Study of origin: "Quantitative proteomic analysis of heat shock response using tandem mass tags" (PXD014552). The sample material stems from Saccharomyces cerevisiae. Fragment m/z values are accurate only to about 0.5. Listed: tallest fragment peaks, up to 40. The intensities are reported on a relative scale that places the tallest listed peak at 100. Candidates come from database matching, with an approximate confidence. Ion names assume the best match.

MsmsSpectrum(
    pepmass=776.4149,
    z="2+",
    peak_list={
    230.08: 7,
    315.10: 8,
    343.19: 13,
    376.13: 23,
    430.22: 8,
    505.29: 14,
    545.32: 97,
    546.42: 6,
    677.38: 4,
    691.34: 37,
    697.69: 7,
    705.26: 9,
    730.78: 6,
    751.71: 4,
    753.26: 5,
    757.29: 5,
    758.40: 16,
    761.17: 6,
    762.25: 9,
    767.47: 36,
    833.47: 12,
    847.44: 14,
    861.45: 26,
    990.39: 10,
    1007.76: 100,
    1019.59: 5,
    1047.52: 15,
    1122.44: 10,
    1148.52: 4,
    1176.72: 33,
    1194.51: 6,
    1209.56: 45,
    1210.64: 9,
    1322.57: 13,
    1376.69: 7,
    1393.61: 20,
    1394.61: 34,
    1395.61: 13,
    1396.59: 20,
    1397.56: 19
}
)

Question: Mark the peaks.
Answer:
* 376.13 = y1 +K(+229.16)
* 505.29 = y2 +E
* 691.34 = y3 +W
* 847.44 = y5 +GV
* 1122.44 = y7 +DC(+57.02)
* 1209.56 = y8 +S
* 343.19 = b1 +(+229.16)-I
* 430.22 = b2 +S
* 545.32 = b3 +D
* 705.26 = b4 +C(+57.02)
* 762.25 = b5 +G
* 861.45 = b6 +V
* 1047.52 = b7 +W
* 1176.72 = b8 +E
* 990.39 = y6-NH3
* 315.10 = a1
* 677.38 = a4
* 833.47 = a6
* 1019.59 = a7
* 1148.52 = a8
* 767.47 = precursor-H2O(2+)
* 546.42 = b3 isotope
* 1210.64 = y8 isotope

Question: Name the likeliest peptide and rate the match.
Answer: (+229.16)-ISDC(+57.02)GVWEK(+229.16) (99%)

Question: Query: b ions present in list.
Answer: b1, b2, b3, b4, b5, b6, b7 and b8.

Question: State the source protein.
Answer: Peptidyl-prolyl cis-trans isomerase CYP7 (CPR7, P47103), residues 191 to 199.

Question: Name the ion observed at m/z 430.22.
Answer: The peak at m/z 430.22 belongs to b2, i.e. the first 2 residues (IS), charge 1+.

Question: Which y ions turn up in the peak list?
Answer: y1, y2, y3, y5, y7 and y8.